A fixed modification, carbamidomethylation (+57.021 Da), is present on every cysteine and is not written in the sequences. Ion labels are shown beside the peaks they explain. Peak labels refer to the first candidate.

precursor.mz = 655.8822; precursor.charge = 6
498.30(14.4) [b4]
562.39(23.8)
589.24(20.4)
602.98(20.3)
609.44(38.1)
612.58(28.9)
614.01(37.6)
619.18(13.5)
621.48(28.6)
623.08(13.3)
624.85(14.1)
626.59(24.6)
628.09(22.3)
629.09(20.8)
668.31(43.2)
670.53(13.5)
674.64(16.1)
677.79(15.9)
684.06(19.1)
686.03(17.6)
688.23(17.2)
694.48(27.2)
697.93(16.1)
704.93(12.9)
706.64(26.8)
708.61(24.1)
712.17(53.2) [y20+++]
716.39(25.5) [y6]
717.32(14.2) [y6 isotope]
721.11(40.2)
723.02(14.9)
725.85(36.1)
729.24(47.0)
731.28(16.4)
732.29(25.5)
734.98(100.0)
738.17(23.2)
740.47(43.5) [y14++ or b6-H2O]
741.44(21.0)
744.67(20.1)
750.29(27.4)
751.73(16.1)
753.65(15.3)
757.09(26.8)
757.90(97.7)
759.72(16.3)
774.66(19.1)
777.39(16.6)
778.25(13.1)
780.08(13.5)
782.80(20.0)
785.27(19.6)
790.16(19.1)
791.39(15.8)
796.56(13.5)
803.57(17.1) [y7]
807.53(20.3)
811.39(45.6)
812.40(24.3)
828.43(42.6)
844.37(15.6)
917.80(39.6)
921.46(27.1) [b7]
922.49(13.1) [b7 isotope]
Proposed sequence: ERVLPYYKSTIVPHILKGEKVLIAAHGNSLRALIM
Confidence in the match: strong, 90%
Calculated mass: 3929.2441 Da | Precursor mass error: +1.4 ppm | Matched intensity: 13% | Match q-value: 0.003 | Protein: Phosphoglycerate mutase (gpm1, P36623) | Position in protein: 138-172 | Measured neutral mass: 3929.250 Da | Peptide ends: one end was not made by the enzyme

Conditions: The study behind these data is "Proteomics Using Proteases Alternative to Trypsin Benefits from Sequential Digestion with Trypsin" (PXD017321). The sample was prepared from Schizosaccharomyces pombe OY26. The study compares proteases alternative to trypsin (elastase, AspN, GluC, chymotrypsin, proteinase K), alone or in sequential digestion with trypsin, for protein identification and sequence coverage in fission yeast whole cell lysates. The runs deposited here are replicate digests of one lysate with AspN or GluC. Conditions of this sample: strain: oy26; material: whole cell lysate; extract: in-gel digest with AspN. Cleavage enzyme: Asp-N. Instrument and fragmentation method: LTQ Orbitrap Elite, CID. The fragment scans are low resolution (about ±0.5 m/z).